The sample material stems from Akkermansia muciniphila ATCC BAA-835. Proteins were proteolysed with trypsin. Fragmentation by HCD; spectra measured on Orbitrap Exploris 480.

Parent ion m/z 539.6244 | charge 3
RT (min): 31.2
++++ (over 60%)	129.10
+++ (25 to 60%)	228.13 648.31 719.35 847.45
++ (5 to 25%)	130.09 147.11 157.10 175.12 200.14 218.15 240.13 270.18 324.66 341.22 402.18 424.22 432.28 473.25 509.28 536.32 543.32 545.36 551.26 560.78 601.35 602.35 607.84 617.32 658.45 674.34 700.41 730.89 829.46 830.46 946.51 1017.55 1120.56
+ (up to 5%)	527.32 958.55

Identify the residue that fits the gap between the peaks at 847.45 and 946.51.
The residue mass of valine (V) is 99.07, which matches the gap of 99.06.

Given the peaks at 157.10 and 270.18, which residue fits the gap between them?
The step is 113.08; leucine or isoleucine (L/I) has residue mass 113.08 and matches it.

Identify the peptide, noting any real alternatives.
GVLNICAVKAPGFGDR
Confidence: very strong

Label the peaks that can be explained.
a2 at 129.10, b2 at 157.10, y1 at 175.12, KA internal at 200.14, LN internal at 228.13, b3 at 270.18, y6^2 at 324.66, y8^2 at 424.22, y10^2 at 509.28, y5 at 551.26, y11^2 at 560.78, y12^2 at 617.32, y6 at 648.31, y13^2 at 674.34, y7 at 719.35, y14^2 at 730.89, y8 at 847.45, y9 at 946.51, y10 at 1017.55, y11 at 1120.56
Likely also present: ALRPYVEKLITLAK [z=3] - y1 at 147.11, y2 at 218.15, y4 at 432.28, y5 at 545.36, b5 at 601.35, y6 at 658.45, b6 at 700.41, b7 at 829.46